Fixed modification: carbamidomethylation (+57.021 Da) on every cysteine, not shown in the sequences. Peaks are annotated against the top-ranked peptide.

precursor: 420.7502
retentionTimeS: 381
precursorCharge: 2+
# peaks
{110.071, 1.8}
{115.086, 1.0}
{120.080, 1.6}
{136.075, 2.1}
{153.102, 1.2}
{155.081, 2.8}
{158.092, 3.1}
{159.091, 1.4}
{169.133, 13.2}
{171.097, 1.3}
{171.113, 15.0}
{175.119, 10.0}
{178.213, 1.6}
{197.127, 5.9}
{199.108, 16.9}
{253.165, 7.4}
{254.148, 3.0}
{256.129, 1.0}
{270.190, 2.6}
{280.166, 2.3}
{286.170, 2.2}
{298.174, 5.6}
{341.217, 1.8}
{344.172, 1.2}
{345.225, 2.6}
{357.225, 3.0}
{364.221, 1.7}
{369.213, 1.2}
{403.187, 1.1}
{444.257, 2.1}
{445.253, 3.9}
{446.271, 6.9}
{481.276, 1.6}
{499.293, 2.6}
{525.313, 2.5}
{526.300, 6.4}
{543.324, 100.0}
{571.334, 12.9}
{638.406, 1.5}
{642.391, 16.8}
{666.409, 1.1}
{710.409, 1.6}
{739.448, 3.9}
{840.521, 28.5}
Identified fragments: 175.119 [y1 +R]; 345.225 [y3 +GL]; 446.271 [y4 +T]; 543.324 [y5 +P]; 642.391 [y6 +V]; 739.448 [y7 +P]; 199.108 [b2 +TP]; 298.174 [b3 +V]; 158.092 [y1-NH3]; 270.190 [y2-H2O]; 525.313 [y5-H2O]; 526.300 [y5-NH3]; 280.166 [b3-H2O]; 171.113 [a2]; 169.133 [internal PV-CO]; 197.127 [internal PV]; 256.129 [internal PTG]; 369.213 [internal PTGL]
Peptide call: TPVPTGLR (prob. 99%)
Error: -0.8 ppm
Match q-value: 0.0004

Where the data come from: Protein digestion was performed with trypsin. Spectrometer: Orbitrap Fusion Lumos.